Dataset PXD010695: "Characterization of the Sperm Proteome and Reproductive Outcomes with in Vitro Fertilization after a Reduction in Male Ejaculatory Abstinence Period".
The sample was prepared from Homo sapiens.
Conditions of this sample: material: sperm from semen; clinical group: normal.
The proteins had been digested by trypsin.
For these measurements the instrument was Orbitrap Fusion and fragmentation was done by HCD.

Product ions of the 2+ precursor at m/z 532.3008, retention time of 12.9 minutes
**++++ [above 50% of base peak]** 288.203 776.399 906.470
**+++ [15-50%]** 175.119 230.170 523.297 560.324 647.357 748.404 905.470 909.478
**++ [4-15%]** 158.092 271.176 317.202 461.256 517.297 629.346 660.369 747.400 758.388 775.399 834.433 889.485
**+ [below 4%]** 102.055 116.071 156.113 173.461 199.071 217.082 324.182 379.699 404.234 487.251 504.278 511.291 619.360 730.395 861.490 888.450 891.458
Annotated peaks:
  102.055 immonium E
  158.092 y1-NH3+
  175.119 y1+
  199.071 int SE-H2O
  217.082 int SE
  230.170 intact tag
  271.176 y2-NH3+
  288.203 y2+
  317.202 b1+
  404.234 b2+
  461.256 b3+
  487.251 y4-NH3+
  504.278 y4+
  523.297 precursor-H2O++
  560.324 b4+
  619.360 a5+
  629.346 b5-H2O+
  647.357 b5+
  660.369 y6+
  747.400 y7+
  748.404 a6+
  758.388 b6-H2O+
  776.399 b6+
  861.490 a7+
  889.485 b7+
Sequences that fit:
1. (+229.16)-SSGVSEIR	secure
Mods: a TMT 6/10/11-plex tag on the N-terminus; Elemental formula: C41[13C]4H79N12[15N]O16; Bonds covered: 7 of 7; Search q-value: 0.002; Taxon: Homo sapiens